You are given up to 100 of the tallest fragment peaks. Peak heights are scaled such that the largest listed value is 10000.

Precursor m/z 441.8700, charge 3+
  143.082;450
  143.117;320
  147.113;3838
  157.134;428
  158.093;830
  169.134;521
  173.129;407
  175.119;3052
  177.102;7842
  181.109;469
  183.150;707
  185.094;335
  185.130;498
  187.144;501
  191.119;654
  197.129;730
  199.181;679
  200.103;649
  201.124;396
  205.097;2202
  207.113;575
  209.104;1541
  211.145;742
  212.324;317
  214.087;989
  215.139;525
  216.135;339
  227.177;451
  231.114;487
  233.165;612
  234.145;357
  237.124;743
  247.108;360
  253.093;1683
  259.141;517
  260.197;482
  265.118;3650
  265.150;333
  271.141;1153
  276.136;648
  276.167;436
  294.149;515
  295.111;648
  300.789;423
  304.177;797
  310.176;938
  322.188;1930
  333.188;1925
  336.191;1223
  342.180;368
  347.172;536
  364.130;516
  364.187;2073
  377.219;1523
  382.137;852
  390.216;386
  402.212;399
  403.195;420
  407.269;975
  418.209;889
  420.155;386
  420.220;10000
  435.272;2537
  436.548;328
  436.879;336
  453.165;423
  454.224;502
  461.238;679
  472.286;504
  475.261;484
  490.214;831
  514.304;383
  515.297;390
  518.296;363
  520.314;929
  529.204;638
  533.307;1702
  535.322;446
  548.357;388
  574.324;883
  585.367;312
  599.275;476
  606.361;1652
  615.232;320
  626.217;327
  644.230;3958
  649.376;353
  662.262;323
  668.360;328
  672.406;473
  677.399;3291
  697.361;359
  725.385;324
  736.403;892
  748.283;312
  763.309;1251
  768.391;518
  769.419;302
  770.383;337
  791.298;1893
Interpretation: HDEFDFISGTR
How sure: 99%
Modified residues: none
Calculated monoisotopic mass: 1322.5891 Da
Backbone bonds with an ion: 9 of 10
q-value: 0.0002
Precursor neutral mass: 1322.588 Da
Stretches of unproven order: H1-D2
Fragment ions: 420.220 = y4; 644.230 = b5; 175.119 = y1; 333.188 = y3; 791.298 = b6; 533.307 = y5; 253.093 = b2; 763.309 = a6; 382.137 = b3; 158.093 = y1-NH3; 529.204 = b4; 259.141 = y2-NH3; 276.167 = y2; 403.195 = y4-NH3; 402.212 = y4-H2O; 515.297 = y5-H2O; 626.217 = b5-H2O

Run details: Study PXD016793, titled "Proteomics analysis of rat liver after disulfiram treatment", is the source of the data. Taxon: Rattus norvegicus. Sample conditions: strain: Sprague-Dawley; material: liver; treatment: disulfiram; dose: 100 mg/kg body weight; medium: standard diet; time: 12 weeks. Peptides were generated by digestion with trypsin. Recorded with HCD fragmentation (instrument: Q Exactive).